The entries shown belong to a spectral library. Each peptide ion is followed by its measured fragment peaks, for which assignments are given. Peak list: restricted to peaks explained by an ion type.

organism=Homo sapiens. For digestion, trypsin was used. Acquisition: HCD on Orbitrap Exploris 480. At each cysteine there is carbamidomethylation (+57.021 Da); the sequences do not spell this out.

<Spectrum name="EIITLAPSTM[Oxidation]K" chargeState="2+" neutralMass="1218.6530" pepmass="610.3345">
<masses>147.11 215.14 225.12 286.18 369.21 395.20 457.27 515.28 579.28 586.32 650.32 699.40 763.40</masses>
<heights>9 13 5 11 6 8 7 19 100 21 63 16 35</heights>
<ann>"y1" "a2" "b2-H2O" "internal TLA" "internal LAPS" "y3" "b4" "y5-CH4SO" "y5" "y6-CH4SO" "y6" "y7-CH4SO" "y7"</ann>
</Spectrum>
Chance of being right: 0.98

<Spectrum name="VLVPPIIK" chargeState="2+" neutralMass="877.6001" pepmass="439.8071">
<masses>129.10 147.11 185.16 213.16 284.20 308.20 407.26 421.28 470.33 567.39 666.46 779.54</masses>
<heights>10 14 83 83 8 8 5 9 12 100 55 6</heights>
<ann>"y1-H2O" "y1" "a2" "b2" "y5^2" "internal PPI" "internal LVPP" "internal PPII" "y4" "y5" "y6" "y7"</ann>
</Spectrum>
Chance of being right: 0.99